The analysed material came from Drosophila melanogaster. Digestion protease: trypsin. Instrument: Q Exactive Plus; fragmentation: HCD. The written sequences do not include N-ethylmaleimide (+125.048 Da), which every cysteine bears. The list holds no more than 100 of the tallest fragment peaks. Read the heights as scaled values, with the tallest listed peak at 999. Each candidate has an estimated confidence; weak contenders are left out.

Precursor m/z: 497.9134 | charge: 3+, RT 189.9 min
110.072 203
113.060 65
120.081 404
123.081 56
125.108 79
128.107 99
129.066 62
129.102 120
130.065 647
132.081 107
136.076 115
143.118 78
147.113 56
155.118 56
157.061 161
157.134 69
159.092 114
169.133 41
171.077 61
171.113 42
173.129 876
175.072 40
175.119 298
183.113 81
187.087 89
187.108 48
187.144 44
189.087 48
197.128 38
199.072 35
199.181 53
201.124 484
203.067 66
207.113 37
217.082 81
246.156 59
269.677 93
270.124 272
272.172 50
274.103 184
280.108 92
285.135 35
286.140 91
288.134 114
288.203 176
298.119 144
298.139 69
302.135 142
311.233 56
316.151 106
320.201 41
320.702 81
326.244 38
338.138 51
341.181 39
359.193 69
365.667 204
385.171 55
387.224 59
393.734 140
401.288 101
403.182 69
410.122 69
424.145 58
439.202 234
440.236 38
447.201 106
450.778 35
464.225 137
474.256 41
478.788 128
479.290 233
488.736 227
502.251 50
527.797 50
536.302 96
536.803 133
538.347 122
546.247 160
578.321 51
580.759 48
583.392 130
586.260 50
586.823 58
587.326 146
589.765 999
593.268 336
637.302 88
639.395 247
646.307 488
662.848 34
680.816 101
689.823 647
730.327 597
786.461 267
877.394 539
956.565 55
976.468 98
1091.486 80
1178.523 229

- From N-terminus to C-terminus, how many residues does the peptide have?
  The peptide has 12 residues.

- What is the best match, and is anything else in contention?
  1. LSISDVFHEW(+31.99)AR	fairly confident

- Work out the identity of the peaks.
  [(110.072, "imm H"), (120.081, "imm F"), (159.092, "imm W"), (173.129, "a(2)"), (175.072, "int. SD-CO"), (175.119, "y(1)"), (183.113, "b(2)-H2O"), (201.124, "b(2)"), (203.067, "int. SD"), (246.156, "y(2)"), (285.135, "int. FH"), (288.134, "y(4)-H2O 2+"), (298.139, "int. ISD-H2O"), (302.135, "int. SDV"), (316.151, "int. ISD"), (365.667, "y(5) 2+"), (403.182, "int. SISD"), (439.202, "y(6) 2+"), (447.201, "y(3)-NH3"), (464.225, "y(3)"), (488.736, "y(7) 2+"), (546.247, "y(8) 2+"), (580.759, "y(9)-H2O 2+"), (589.765, "y(9) 2+"), (593.268, "y(4)"), (637.302, "y(10)-H2O 2+"), (646.307, "y(10) 2+"), (680.816, "y(11)-H2O 2+"), (689.823, "y(11) 2+"), (730.327, "y(5)"), (877.394, "y(6)"), (976.468, "y(7)"), (1091.486, "y(8)"), (1178.523, "y(9)")]

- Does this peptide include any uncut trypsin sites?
  There are none.

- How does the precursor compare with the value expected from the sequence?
  The theoretical value, m/z 497.9124, yields a relative error of +2.0 ppm.

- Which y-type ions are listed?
  y1, y2, y3, y4, y5, y6, y7, y8, y9, y10 and y11.